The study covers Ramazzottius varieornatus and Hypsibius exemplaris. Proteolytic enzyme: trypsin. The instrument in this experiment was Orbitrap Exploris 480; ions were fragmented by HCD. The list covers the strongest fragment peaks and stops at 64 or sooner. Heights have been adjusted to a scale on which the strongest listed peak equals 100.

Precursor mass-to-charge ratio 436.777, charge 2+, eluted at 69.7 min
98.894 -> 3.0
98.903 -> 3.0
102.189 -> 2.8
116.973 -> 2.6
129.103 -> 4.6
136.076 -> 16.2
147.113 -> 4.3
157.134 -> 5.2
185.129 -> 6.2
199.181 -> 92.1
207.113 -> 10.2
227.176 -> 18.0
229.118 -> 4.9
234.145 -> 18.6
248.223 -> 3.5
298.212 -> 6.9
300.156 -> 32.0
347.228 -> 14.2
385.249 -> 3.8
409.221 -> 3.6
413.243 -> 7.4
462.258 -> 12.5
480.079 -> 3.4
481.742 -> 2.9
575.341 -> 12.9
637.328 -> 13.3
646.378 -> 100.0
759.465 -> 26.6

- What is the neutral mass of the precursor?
  First m/z − 1.00728, then × 2: 871.539 Da.

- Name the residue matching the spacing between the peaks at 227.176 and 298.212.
  The spacing comes out at 71.036. That corresponds to alanine (A), residue mass 71.037.

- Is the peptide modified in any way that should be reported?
  No modification to report.

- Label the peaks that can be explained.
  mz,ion
147.113,y1
234.145,y2
347.228,y3
462.258,y4
575.341,y5
646.378,y6
759.465,y7
227.176,b2
298.212,b3
129.103,y1-H2O
199.181,a2
157.134,int IA-CO
185.129,int IA
229.118,int ID
300.156,int AID
413.243,int IAID

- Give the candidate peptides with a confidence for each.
  IIAIDLSK
How sure: 98%

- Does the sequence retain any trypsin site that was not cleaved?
  No.

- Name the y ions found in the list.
  y1, y2, y3, y4, y5, y6 and y7.